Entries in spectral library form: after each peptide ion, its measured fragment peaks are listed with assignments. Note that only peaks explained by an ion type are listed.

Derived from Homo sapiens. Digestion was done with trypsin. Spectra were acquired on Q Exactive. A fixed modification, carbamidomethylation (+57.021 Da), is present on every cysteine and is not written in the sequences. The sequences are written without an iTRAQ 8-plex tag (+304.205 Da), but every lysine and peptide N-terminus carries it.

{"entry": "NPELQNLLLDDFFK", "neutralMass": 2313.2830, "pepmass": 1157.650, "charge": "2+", "peak_list": [[305.21,21,"intact tag"],[391.26,14,"a1"],[419.25,100,"b1"],[451.32,42,"y1"],[598.38,8,"y2"],[645.35,17,"b3"],[745.45,14,"y3"],[758.43,8,"b4"],[860.48,6,"y4"],[886.48,6,"b5"],[1000.53,9,"b6"],[1113.62,7,"b7"]]}
P(correct): 99%

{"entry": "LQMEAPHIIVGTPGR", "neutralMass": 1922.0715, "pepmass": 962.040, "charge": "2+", "peak_list": [[110.07,12,"imm H"],[175.12,26,"y1"],[329.19,15,"y3"],[390.30,19,"a1"],[418.29,100,"b1"],[487.26,13,"y5"],[546.35,28,"b2"],[556.30,15,"b7++"],[586.33,11,"y6"],[699.42,13,"y7"],[806.43,21,"b4"],[877.47,13,"b5"],[1046.61,22,"y10"],[1117.65,14,"y11"],[1505.78,10,"y14"]]}
P(correct): 99%

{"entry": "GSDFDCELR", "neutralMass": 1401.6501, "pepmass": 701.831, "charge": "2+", "peak_list": [[102.06,13,"imm E"],[112.09,13,"imm R-NH3"],[133.04,14,"imm C(cam)"],[158.09,27,"y1-NH3"],[175.12,98,"y1"],[271.18,20,"y2-NH3"],[288.20,84,"y2"],[362.23,38,"b1"],[405.11,7,"int. DCE"],[449.26,9,"b2"],[560.25,8,"y4-NH3"],[564.29,49,"b3"],[577.28,100,"y4"],[711.36,7,"b4"],[826.39,35,"b5"],[839.37,50,"y6"],[1041.43,9,"y8"],[1115.46,10,"b7"]]}
P(correct): 99%

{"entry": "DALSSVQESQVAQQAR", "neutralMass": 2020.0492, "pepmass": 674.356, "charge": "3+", "peak_list": [[101.07,31,"imm Q"],[102.06,10,"imm E"],[158.09,18,"y1-NH3"],[175.12,56,"y1"],[200.10,13,"int. AQ"],[216.10,21,"int. SQ"],[228.13,10,"int. VQ"],[229.13,10,"y2-NH3"],[240.10,16,"int. QE-H2O"],[246.16,57,"y2"],[258.11,20,"int. QE"],[374.21,18,"y3"],[420.24,57,"b1"],[485.25,8,"y4-NH3"],[491.27,98,"b2"],[502.27,30,"y4"],[556.29,8,"y5-NH3"],[573.31,100,"y5"],[576.36,14,"a3"],[604.36,52,"b3"],[672.38,62,"y6"],[691.39,24,"b4"],[760.41,74,"b5-H2O"],[778.42,40,"b5"],[783.41,10,"y7-NH3"],[800.44,24,"y7"],[849.50,8,"a6"],[859.48,25,"b6-H2O"],[877.49,19,"b6"],[887.47,39,"y8"],[1005.55,14,"b7"],[1016.51,25,"y9"],[1127.55,9,"y10-NH3"],[1144.57,14,"y10"]]}
P(correct): 99%